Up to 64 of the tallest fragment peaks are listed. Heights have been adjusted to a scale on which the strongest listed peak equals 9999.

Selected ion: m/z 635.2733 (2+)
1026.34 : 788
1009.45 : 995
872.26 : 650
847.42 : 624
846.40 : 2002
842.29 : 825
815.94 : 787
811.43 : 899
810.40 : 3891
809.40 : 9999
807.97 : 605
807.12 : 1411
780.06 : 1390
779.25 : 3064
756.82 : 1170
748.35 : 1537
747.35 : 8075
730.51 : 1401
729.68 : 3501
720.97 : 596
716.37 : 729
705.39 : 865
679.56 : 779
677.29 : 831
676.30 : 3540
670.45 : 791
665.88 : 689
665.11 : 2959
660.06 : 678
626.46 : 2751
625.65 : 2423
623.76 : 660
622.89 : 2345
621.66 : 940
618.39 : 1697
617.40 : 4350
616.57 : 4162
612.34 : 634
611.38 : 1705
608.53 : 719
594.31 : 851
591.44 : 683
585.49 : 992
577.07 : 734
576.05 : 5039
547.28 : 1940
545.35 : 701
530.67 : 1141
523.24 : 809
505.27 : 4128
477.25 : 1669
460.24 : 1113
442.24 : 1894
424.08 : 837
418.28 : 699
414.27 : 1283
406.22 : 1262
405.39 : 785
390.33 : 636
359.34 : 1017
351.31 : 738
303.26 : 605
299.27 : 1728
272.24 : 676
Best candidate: EMYVAEEDQR
Assignment confidence: 0.99
Molecular formula: C52H80N14O21S
Calculated monoisotopic mass: 1268.5343 Da
Cleavages seen: 7 of 9
Precursor neutral mass: 1268.532 Da
Order taken from the database: E1-M2, Q9-R10
Identified fragments:
ion	m/z
y2 +QR	303.26
y3 +D	418.28
y4 +E	547.28
y5 +E	676.30
y6 +A	747.35
y7 +V	846.40
y8 +Y	1009.45
b3 +EMY	424.08
b4 +V	523.24
b5 +A	594.31
b3-H2O	406.22
b6-H2O	705.39
b4-H2O or y8++	505.27
p-H2O++	626.46
y5 isotope	677.29
y6 isotope	748.35
y7 isotope	847.42

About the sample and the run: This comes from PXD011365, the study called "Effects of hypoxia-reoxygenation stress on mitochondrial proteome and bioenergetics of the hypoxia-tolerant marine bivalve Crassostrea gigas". Taxonomy: Magallana gigas. Conditions of this sample: material: gill mitochondria; extract: phosphoprotein-enriched mitochondrial proteins. The proteins were cleaved with trypsin. Fragments were measured at unit resolution, so match them within 0.5 m/z.